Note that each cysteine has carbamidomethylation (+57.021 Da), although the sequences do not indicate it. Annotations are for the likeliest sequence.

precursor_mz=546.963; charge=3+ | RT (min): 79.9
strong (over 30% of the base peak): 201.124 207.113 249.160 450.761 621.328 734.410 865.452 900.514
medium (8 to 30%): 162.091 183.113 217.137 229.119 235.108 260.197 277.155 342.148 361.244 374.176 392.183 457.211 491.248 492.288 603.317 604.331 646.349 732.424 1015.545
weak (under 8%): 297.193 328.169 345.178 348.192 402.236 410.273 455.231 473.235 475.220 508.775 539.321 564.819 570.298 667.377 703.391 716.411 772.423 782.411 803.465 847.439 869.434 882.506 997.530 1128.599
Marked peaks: a2 at 207.113; b2 at 235.108; internal PAK at 297.193; y3-NH3 at 345.178; b3 at 348.192; internal YID at 392.183; y7^2 at 402.236; y8^2 at 450.761; y4-H2O at 473.235; y4 at 491.248; internal PAKIE at 539.321; y10^2 at 564.819; y5 at 604.331; y11^2 at 646.349; internal PAKIEQ at 667.377; y6 at 732.424; y7 at 803.465; y8-H2O at 882.506; y8 at 900.514; y9-H2O at 997.530; y9 at 1015.545
Top hit: SFIYIDPAKIEQSK
Conf.: confident, 99%
Next best: -
PTMs: none
Chemical formula: C76H119N17O23
Share of listed intensity explained: 42%
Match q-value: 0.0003
Protein match: Alpha-2-macroglobulin (LOC106580921, A0A1S3NRT6)
Organism: Salmo salar
Observed mass: 1637.867 Da
Order not fixed by the main ion series: S1-F2, E11-K14
Probably co-isolated: EVMLEMTLK, charge 2, m/z 547.29; its peaks: b2 at 229.119; y2 at 260.197; y3 at 361.244; y4 at 492.288; y5 at 621.328; y6 at 734.410; y7 at 865.452

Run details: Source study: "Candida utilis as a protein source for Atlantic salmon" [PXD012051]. Organism(s): Salmo salar. Sample conditions: material: blood plasma. Digest: trypsin. For these measurements the instrument was Q Exactive.